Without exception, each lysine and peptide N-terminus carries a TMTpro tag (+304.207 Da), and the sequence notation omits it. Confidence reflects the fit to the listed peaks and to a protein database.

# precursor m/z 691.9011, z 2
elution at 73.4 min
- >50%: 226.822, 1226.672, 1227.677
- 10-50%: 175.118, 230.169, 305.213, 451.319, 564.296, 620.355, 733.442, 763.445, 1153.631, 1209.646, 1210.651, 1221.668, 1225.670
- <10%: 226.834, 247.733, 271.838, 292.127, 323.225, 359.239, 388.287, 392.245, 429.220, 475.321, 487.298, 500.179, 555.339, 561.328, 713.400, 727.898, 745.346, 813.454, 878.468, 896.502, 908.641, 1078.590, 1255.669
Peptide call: SLDIYQALR, probability 0.99
Modifications: only the fixed ones
Mass error: -1.0 ppm
Share of listed intensity explained: 25%
Cleavages seen: 7 of 8
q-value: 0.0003
Order taken from the database: A7-L8
Annotation: 175.12 is y1, 305.21 is tag ion, 359.24 is y3, 392.25 is b1, 487.30 is y4, 620.36 is b3, 733.44 is b4, 763.45 is y6, 878.47 is y7, 896.50 is b5

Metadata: The protein sample was treated with trypsin for digestion. Source instrument: Orbitrap Fusion Lumos.